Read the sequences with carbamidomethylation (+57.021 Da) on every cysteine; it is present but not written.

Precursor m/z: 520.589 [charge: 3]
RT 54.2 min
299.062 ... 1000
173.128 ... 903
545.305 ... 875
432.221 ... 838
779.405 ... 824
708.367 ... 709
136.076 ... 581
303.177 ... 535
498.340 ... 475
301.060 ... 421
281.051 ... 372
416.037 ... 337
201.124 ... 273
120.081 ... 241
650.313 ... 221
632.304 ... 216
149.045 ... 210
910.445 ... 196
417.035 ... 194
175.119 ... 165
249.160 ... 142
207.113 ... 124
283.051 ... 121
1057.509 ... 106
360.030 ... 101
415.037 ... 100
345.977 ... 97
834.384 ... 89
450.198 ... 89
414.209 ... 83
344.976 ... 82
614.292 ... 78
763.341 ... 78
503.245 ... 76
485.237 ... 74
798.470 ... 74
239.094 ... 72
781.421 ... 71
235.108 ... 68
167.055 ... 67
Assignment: SLSSQFMAYIEQR
Match probability: 0.99
Modifications: none
Formula: C68H106N18O22S
Theoretical neutral mass: 1558.7450 Da
Matched intensity: 65%
Protein match: DISP complex protein LRCH3 (LRCH3, Q96II8)
Protein's organism: Homo sapiens
Neutral mass: 1558.745 Da
Residues whose order the peaks leave open: S1-L2, S3-Q5
Explained peaks:
- 175.119: y1
- 303.177: y2
- 432.221: y3
- 545.305: y4
- 708.367: y5
- 779.405: y6
- 910.445: y7
- 1057.509: y8
- 201.124: b2
- 503.245: b5
- 650.313: b6
- 414.209: y3-18
- 485.237: b5-18
- 632.304: b6-18
- 763.341: b7-18
- 834.384: b8-18
- 173.128: a2
- 207.113: int(AY-28)
- 235.108: int(AY)
- 450.198: int(SSQF)
- 120.081: F immonium
- 136.076: Y immonium

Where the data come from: The origin of the sample is Homo sapiens. Fragmentation mode: HCD.